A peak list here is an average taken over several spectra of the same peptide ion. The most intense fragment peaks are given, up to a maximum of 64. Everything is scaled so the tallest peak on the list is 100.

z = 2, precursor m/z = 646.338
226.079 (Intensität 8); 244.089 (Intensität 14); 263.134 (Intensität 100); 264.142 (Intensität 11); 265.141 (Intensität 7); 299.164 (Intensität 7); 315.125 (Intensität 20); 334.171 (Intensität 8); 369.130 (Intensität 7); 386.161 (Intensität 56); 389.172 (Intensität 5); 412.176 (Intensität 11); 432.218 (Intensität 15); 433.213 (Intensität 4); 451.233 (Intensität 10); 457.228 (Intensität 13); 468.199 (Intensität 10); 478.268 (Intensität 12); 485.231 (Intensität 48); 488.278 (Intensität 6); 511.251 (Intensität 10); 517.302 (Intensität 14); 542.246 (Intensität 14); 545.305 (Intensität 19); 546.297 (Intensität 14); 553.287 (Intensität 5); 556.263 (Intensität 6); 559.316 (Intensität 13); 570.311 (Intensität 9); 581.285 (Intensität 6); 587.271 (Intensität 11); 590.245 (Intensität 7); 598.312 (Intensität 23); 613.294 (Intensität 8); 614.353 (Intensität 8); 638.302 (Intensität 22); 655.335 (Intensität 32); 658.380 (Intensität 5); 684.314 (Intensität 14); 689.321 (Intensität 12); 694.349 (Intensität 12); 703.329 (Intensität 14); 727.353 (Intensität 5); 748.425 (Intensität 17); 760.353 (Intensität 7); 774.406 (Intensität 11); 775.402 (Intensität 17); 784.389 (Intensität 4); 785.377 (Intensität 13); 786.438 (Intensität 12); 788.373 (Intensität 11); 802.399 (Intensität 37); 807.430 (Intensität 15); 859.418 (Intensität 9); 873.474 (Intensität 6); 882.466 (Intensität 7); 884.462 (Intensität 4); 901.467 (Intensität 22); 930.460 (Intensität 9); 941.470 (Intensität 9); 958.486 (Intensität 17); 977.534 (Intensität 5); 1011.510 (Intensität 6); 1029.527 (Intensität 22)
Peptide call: NEAAVLGFVGAPF 99%
Modified residues: none
Explained intensity: 62%
Cleavages seen: 10 of 12
From protein: Uroporphyrinogen decarboxylase, chloroplastic (LES22, O81220)
Order taken from the database: N1-E2, P12-F13
Peak identities: [(226.079, "b2-H2O"), (244.089, "b2"), (263.134, "y2"), (264.142, "y2 M+1"), (315.125, "b3"), (334.171, "y3"), (369.130, "b4-NH3"), (386.161, "b4"), (457.228, "a5"), (468.199, "b5-NH3"), (485.231, "b5"), (570.311, "a6"), (581.285, "b6-NH3"), (598.312, "b6"), (638.302, "b7-NH3"), (655.335, "b7"), (694.349, "y7"), (774.406, "a8"), (784.389, "b8-H2O"), (785.377, "b8-NH3"), (802.399, "b8"), (807.430, "y8"), (873.474, "a9"), (901.467, "b9"), (941.470, "b10-NH3"), (958.486, "b10"), (977.534, "y10"), (1011.510, "b11-H2O"), (1029.527, "b11")]

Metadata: The sample derives from Zea mays. Fragmentation = CID.